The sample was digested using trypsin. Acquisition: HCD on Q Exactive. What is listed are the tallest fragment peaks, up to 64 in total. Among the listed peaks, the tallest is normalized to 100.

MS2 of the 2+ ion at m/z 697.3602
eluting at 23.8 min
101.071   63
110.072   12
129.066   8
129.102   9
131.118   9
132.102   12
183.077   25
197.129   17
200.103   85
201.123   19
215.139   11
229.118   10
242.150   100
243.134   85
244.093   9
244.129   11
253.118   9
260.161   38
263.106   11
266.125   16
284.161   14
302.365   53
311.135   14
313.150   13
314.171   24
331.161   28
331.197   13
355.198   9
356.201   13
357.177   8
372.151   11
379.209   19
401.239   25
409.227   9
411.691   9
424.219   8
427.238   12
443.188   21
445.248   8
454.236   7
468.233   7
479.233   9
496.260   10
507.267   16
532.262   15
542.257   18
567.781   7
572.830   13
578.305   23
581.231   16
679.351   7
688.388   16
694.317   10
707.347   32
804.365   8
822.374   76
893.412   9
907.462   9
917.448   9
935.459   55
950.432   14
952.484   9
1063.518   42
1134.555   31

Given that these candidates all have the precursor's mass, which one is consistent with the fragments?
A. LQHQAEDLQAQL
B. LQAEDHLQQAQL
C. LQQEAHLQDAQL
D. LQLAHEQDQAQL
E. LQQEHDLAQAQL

Answer: A
How many b and y ions match? 16 for A, 12 for B, 9 for C, 10 for D and 10 for E.

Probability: 0.99
What each peak is: 101.071 (immonium Q) | 110.072 (immonium H) | 132.102 (y1) | 200.103 (internal QA) | 201.123 (internal DL-CO) | 229.118 (internal DL) | 242.150 (b2) | 243.134 (y2-NH3) | 260.161 (y2) | 266.125 (internal QH) | 314.171 (y3-NH3) | 331.197 (y3) | 357.177 (internal DLQ) | 379.209 (b3) | 411.691 (b7 2+) | 468.233 (b8 2+) | 507.267 (b4) | 532.262 (b9 2+) | 567.781 (b10 2+) | 578.305 (b5) | 679.351 (a6) | 707.347 (b6) | 804.365 (b7-H2O) | 822.374 (b7) | 907.462 (a8) | 917.448 (b8-H2O) | 935.459 (b8) | 1063.518 (b9) | 1134.555 (b10)